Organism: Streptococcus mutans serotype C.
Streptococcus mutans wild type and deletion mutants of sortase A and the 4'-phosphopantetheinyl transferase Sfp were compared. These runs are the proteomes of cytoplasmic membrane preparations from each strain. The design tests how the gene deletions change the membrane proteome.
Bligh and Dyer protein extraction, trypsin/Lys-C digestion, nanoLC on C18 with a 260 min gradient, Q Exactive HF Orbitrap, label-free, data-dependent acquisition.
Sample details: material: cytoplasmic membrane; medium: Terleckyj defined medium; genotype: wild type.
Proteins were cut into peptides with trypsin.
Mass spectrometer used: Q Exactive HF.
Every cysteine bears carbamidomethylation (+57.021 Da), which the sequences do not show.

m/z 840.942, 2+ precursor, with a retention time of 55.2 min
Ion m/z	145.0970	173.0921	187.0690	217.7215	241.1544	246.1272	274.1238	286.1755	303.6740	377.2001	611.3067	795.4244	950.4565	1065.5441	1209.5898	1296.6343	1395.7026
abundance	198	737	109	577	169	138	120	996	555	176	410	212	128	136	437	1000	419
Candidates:
1. TAIVSGSGNVAIYATEK, probability 99%
Calculated mass: 1679.8730 Da
Matched intensity: 72%
Backbone bonds with an ion: 8 of 16
Source protein: Glutamate dehydrogenase (gdhA, A0AAX1K488)
Location: 235-251
Organism: Streptococcus mutans
Order not shown by the fragments: T1-A2, G6-S7, G8-V10, A11-I12, Y13-A14, T15-K17
Matched peaks:
145.0970  a2
173.0921  b2
286.1755  b3
377.2001  y3
611.3067  y5
795.4244  y7
1065.5441  y10
1209.5898  y12
1296.6343  y13
1395.7026  y14